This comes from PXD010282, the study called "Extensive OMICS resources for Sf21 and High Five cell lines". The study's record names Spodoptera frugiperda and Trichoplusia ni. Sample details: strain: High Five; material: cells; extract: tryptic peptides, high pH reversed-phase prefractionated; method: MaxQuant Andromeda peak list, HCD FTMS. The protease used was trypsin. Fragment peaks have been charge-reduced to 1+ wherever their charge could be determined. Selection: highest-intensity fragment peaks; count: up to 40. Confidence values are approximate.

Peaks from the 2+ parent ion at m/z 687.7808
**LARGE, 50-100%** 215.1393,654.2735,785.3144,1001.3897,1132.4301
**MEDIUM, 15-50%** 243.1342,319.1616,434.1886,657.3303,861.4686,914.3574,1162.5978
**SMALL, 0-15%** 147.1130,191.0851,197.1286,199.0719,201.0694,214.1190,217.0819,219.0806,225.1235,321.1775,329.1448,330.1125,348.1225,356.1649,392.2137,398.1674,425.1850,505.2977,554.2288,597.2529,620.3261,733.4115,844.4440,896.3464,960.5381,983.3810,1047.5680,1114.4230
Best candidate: ELMSEMGYDGDK (prob. 99%)
PTMs: none
Elemental formula: C56H87N13O23S2
Monoisotopic mass: 1373.5479 Da
Precursor mass error: -0.6 ppm
Backbone bonds with an ion: 9 of 11
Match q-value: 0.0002
Measured neutral mass: 1373.547 Da
Identified fragments:
mz,ion
147.1130,y1 +K
319.1616,y3 +GD
434.1886,y4 +D
597.2529,y5 +Y
654.2735,y6 +G
785.3144,y7 +M
914.3574,y8 +E
1001.3897,y9 +S
1132.4301,y10 +M
243.1342,b2 +EL
896.3464,y8-H2O
983.3810,y9-H2O
1114.4230,y10-H2O
225.1235,b2-H2O
356.1649,b3-H2O
215.1393,a2
191.0851,internal-MS-CO
199.0719,internal-SE-H2O
201.0694,internal-MS-H2O
217.0819,internal-SE
219.0806,internal-MS
330.1125,internal-MSE-H2O
348.1225,internal-MSE